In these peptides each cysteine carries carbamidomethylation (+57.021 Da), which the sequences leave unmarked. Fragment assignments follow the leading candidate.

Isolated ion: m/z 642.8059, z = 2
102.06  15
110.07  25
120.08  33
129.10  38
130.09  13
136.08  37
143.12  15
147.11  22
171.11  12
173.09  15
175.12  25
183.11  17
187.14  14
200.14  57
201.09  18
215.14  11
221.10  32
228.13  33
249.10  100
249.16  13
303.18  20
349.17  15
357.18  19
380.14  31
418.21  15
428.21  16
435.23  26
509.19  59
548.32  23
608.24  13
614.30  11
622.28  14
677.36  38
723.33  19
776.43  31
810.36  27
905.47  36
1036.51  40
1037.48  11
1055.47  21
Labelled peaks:
y1 175.12
y3 435.23
y4 548.32
y5 677.36
y6 776.43
y7 905.47
y8 1036.51
b2 249.10
b3 380.14
b5 608.24
y3-NH3 418.21
a2 221.10
imm. E 102.06
imm. H 110.07
imm. Y 136.08
Peptide candidates:
1. (pyro)-QHMEVELPYR (99%)
Molecular formula: C57H85N15O17S
Share of listed intensity explained: 47%
Bonds covered: 7 of 9
Source protein: Sphingosine-1-phosphate phosphatase 1 (Sgpp1, Q9JI99)
Position in protein: 396-405
Measured neutral mass: 1283.597 Da
Order not shown by the fragments: Q1-H2, P8-Y9
Probable second peptide in the scan: NLEAVETLGSTSTICSDK (3+, m/z 642.31): y1 147.11, b2 228.13, y3 349.17, b3 357.18, b4 428.21, y5 622.28, y6 723.33, y7 810.36, y10 1055.47

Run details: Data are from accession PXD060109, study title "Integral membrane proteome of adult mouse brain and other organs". The analysed material came from Mus musculus. Sample details: genotype: wild type; material: kidney; extract: integral membrane fraction (carbonate-extracted); time: adult. Proteolysis: trypsin.